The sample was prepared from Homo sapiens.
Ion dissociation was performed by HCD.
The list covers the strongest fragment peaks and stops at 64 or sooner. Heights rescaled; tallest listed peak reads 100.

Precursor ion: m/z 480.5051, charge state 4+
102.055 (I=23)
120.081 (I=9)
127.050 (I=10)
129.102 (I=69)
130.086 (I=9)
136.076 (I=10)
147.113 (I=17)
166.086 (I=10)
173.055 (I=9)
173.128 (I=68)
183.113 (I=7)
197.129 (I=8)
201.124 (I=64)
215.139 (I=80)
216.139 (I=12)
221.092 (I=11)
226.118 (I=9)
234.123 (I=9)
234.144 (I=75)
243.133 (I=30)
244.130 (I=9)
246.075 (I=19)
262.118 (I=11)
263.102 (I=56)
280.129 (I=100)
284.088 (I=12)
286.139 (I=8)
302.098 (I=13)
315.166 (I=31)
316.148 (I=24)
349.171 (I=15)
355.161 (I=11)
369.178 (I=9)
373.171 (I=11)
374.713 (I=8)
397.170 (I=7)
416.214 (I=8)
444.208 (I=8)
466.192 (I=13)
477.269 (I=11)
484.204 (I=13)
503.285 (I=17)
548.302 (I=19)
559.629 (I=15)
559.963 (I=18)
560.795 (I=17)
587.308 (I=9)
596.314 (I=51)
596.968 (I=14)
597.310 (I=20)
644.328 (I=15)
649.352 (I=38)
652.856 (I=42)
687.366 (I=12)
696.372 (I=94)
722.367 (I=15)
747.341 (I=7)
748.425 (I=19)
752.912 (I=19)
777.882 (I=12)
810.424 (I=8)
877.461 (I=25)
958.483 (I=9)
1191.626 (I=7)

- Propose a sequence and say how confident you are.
  LEGDLSLADKEVTAKDSK
Confidence: high, 99%

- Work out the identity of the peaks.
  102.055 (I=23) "imm(E)"
120.081 (I=9) "none"
127.050 (I=10) "none"
129.102 (I=69) "y1-H2O"
130.086 (I=9) "y1-NH3"
136.076 (I=10) "none"
147.113 (I=17) "y1"
166.086 (I=10) "y3-H2O²⁺"
173.055 (I=9) "int GD"
173.128 (I=68) "int LS-CO"
183.113 (I=7) "int LS-H2O"
197.129 (I=8) "none"
201.124 (I=64) "int LS"
215.139 (I=80) "a2"
216.139 (I=12) "none"
221.092 (I=11) "none"
226.118 (I=9) "none"
234.123 (I=9) "none"
234.144 (I=75) "y2"
243.133 (I=30) "b2"
244.130 (I=9) "int DK"
246.075 (I=19) "none"
262.118 (I=11) "none"
263.102 (I=56) "none"
280.129 (I=100) "none"
284.088 (I=12) "int EGD-H2O"
286.139 (I=8) "int GDL"
302.098 (I=13) "int EGD"
315.166 (I=31) "int ADK"
316.148 (I=24) "int DLS"
349.171 (I=15) "y3"
355.161 (I=11) "int DKE-H2O"
369.178 (I=9) "none"
373.171 (I=11) "int DKE"
374.713 (I=8) "y7²⁺"
397.170 (I=7) "b4-H2O"
416.214 (I=8) "int TAKD"
444.208 (I=8) "int ADKE"
466.192 (I=13) "none"
477.269 (I=11) "y4"
484.204 (I=13) "none"
503.285 (I=17) "y9²⁺"
548.302 (I=19) "y5"
559.629 (I=15) "y16³⁺"
559.963 (I=18) "y16³⁺ M+1"
560.795 (I=17) "y10²⁺"
587.308 (I=9) "y11-H2O²⁺"
596.314 (I=51) "y11²⁺"
596.968 (I=14) "none"
597.310 (I=20) "none"
644.328 (I=15) "none"
649.352 (I=38) "y6"
652.856 (I=42) "y12²⁺"
687.366 (I=12) "y13-H2O²⁺"
696.372 (I=94) "y13²⁺"
722.367 (I=15) "none"
747.341 (I=7) "none"
748.425 (I=19) "y7"
752.912 (I=19) "y14²⁺"
777.882 (I=12) "none"
810.424 (I=8) "y15²⁺"
877.461 (I=25) "y8"
958.483 (I=9) "none"
1191.626 (I=7) "y11"